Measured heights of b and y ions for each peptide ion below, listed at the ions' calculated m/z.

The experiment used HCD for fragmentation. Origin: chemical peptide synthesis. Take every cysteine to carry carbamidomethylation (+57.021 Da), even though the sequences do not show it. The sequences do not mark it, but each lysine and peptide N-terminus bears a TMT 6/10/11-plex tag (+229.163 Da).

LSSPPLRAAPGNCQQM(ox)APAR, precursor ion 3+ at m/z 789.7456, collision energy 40
• 175.119, int 100 = y1
• 343.209, int 42 = y3
• 343.254, int 39 = b1
• 414.246, int 37 = y4
• 430.286, int 34 = b2
• 490.808, int 27 = b7 2+
• 517.318, int 98 = b3
• 526.327, int 8 = b8 2+
• 561.845, int 35 = b9 2+
• 638.882, int 14 = b11 2+
• 695.904, int 30 = b12 2+
• 775.919, int 18 = b13 2+
• 824.508, int 20 = b6
• 839.948, int 37 = b14 2+
• 903.978, int 42 = b15 2+
• 977.495, int 7 = b16 2+
• 1097.059, int 5 = b19 2+
• 1122.683, int 10 = b9
• 1245.546, int 6 = y11

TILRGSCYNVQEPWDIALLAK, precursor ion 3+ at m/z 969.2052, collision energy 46
• 331.218, int 28 = b1
• 357.247, int 3 = b4 2+
• 376.276, int 65 = y1
• 429.274, int 2 = b6 2+
• 444.302, int 35 = b2
• 447.313, int 76 = y2
• 509.289, int 11 = b7 2+
• 557.386, int 26 = b3
• 560.397, int 51 = y3
• 590.821, int 13 = b8 2+
• 647.842, int 100 = b9 2+
• 673.481, int 29 = y4
• 697.377, int 17 = b10 2+
• 713.487, int 7 = b4
• 744.518, int 28 = y5
• 761.406, int 24 = b11 2+
• 825.927, int 10 = b12 2+
• 857.602, int 9 = y6
• 874.454, int 2 = b13 2+
• 1017.571, int 4 = b7
• 1025.007, int 2 = b15 2+
• 1180.635, int 5 = b8
• 1255.761, int 1 = y9
• 1265.670, int 2 = b20 2+
• 1294.677, int 24 = b9
• 1393.746, int 6 = b10
• 1521.805, int 4 = b11
• 1650.847, int 4 = b12

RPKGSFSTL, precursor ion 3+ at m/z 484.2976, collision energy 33
• 132.102, int 25 = y1
• 193.639, int 8 = b1 2+
• 233.150, int 21 = y2
• 386.271, int 4 = b1
• 420.795, int 1 = b3 2+
• 484.784, int 100 = y7 2+
• 492.821, int 2 = b5 2+
• 566.356, int 8 = b6 2+
• 609.872, int 22 = b7 2+
• 660.395, int 16 = b8 2+
• 1065.614, int 3 = y8

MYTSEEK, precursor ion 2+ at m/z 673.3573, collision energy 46
• 361.211, int 100 = b1
• 376.276, int 49 = y1
• 505.318, int 28 = y2
• 524.274, int 44 = b2
• 625.322, int 19 = b3
• 634.361, int 8 = y3
• 712.354, int 12 = b4
• 721.393, int 20 = y4
• 822.441, int 11 = y5
• 841.396, int 13 = b5
• 970.439, int 6 = b6
• 985.504, int 8 = y6

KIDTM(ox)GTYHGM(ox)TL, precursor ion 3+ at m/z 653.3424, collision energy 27
• 233.150, int 20 = y2
• 294.218, int 6 = b1 2+
• 350.760, int 6 = b2 2+
• 380.185, int 10 = y3
• 408.273, int 100 = b3 2+
• 437.206, int 10 = y4
• 458.797, int 6 = b4 2+
• 532.315, int 6 = b5 2+
• 560.825, int 2 = b6 2+
• 574.265, int 22 = y5
• 611.349, int 72 = b7 2+
• 692.881, int 48 = b8 2+
• 761.410, int 58 = b9 2+
• 789.921, int 16 = b10 2+
• 815.539, int 2 = b3
• 863.439, int 4 = b11 2+
• 1143.481, int 8 = y10
• 1384.755, int 2 = b8

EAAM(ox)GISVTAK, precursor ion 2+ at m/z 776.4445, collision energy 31
• 359.213, int 85 = b1
• 376.276, int 79 = y1
• 430.250, int 63 = b2
• 447.313, int 54 = y2
• 501.287, int 68 = b3
• 548.361, int 78 = y3
• 647.429, int 31 = y4
• 648.322, int 28 = b4
• 705.344, int 20 = b5
• 734.461, int 100 = y5
• 818.428, int 48 = b6
• 847.545, int 18 = y6
• 904.567, int 71 = y7
• 1004.528, int 21 = b8
• 1051.602, int 22 = y8
• 1105.576, int 15 = b9
• 1122.639, int 18 = y9
• 1176.613, int 13 = b10
• 1193.676, int 27 = y10

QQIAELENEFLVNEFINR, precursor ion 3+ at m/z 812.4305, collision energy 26
• 120.081, int 11 = Imm-F
• 175.119, int 6 = y1
• 289.162, int 22 = y2
• 358.229, int 7 = b1
• 402.246, int 15 = y3
• 486.287, int 9 = b2
• 549.314, int 24 = y4
• 599.371, int 17 = b3
• 670.409, int 22 = b4
• 678.357, int 19 = y5
• 792.400, int 100 = y6
• 799.451, int 67 = b5
• 891.468, int 80 = y7
• 912.535, int 39 = b6
• 1004.552, int 41 = y8
• 1041.578, int 41 = b7
• 1151.621, int 31 = y9
• 1284.663, int 19 = b9
• 1394.706, int 7 = y11

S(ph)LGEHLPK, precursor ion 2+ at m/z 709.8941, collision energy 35
• 376.276, int 13 = y1
• 397.169, int 6 = b1
• 473.328, int 100 = y2
• 567.274, int 1 = b3
• 586.413, int 13 = y3
• 696.317, int 3 = b4
• 723.471, int 7 = y4
• 833.376, int 2 = b5
• 852.514, int 1 = y5
• 909.536, int 3 = y6
• 1022.620, int 1 = y7

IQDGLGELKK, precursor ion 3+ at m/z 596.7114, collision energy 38
• 343.254, int 37 = b1
• 367.270, int 5 = y2 2+
• 376.276, int 30 = y1
• 423.812, int 28 = y3 2+
• 471.313, int 14 = b2
• 488.334, int 5 = y4 2+
• 516.845, int 17 = y5 2+
• 573.387, int 6 = y6 2+
• 586.340, int 65 = b3
• 601.897, int 100 = y7 2+
• 643.361, int 10 = b4
• 659.411, int 16 = y8 2+
• 706.929, int 10 = b9 2+
• 723.440, int 34 = y9 2+
• 733.534, int 7 = y2
• 756.445, int 7 = b5
• 813.467, int 5 = b6
• 846.618, int 4 = y3
• 942.509, int 9 = b7
• 975.660, int 1 = y4
• 1032.682, int 5 = y5
• 1055.593, int 3 = b8
• 1202.787, int 2 = y7
• 1317.814, int 2 = y8

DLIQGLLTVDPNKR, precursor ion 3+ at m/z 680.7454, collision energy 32
• 175.119, int 2 = y1
• 345.197, int 3 = b1
• 372.240, int 100 = y4 2+
• 458.281, int 2 = b2
• 529.811, int 1 = y7 2+
• 571.365, int 3 = b3
• 586.353, int 2 = y8 2+
• 671.406, int 2 = y10 2+
• 699.424, int 3 = b4
• 735.435, int 3 = y11 2+
• 743.473, int 4 = y4
• 756.445, int 4 = b5
• 791.978, int 2 = y12 2+
• 848.520, int 2 = y13 2+
• 858.500, int 1 = y5
• 869.529, int 5 = b6
• 933.559, int 1 = b13 2+
• 982.613, int 3 = b7
• 1058.616, int 1 = y7
• 1083.661, int 1 = b8
• 1297.756, int 16 = b10

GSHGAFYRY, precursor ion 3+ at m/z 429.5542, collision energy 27
• 182.081, int 8 = y1
• 256.145, int 100 = b3 2+
• 284.656, int 99 = b4 2+
• 287.192, int 7 = b1
• 320.174, int 36 = b5 2+
• 324.661, int 3 = y4 2+
• 338.182, int 8 = y2
• 374.224, int 52 = b2
• 393.708, int 7 = b6 2+
• 457.219, int 4 = y7 2+
• 475.240, int 1 = b7 2+
• 501.246, int 26 = y3
• 511.283, int 10 = b3
• 568.304, int 4 = b4
• 639.341, int 4 = b5
• 648.314, int 47 = y4
• 719.351, int 28 = y5
• 776.373, int 63 = y6

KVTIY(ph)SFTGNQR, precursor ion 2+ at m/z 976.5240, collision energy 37
• 175.119, int 65 = y1
• 303.178, int 20 = y2
• 417.220, int 15 = y3
• 474.242, int 27 = y4
• 575.290, int 21 = y5
• 587.428, int 100 = b1
• 615.849, int 9 = b6 2+
• 686.497, int 35 = b2
• 722.358, int 15 = y6
• 787.544, int 23 = b3
• 809.390, int 11 = y7
• 825.439, int 13 = b10 2+
• 900.628, int 20 = b4
• 1052.420, int 12 = y8
• 1143.658, int 10 = b5
• 1266.551, int 33 = y10
• 1365.620, int 20 = y11
• 1777.929, int 12 = b11

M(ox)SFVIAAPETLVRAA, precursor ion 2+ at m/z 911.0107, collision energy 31
• 161.092, int 2 = y2
• 317.193, int 25 = y3
• 377.206, int 91 = b1
• 416.262, int 16 = y4
• 428.748, int 1 = y8 2+
• 464.238, int 37 = b2
• 611.306, int 54 = b3
• 630.393, int 85 = y6
• 710.374, int 65 = b4
• 823.459, int 39 = b5
• 830.968, int 32 = b13 2+
• 856.489, int 100 = y8
• 866.487, int 14 = b14 2+
• 894.496, int 33 = b6
• 927.526, int 54 = y9
• 965.533, int 55 = b7
• 998.563, int 79 = y10
• 1111.647, int 69 = y11
• 1191.628, int 6 = b9
• 1210.715, int 31 = y12
• 1292.676, int 1 = b10
• 1357.784, int 14 = y13
• 1444.816, int 9 = y14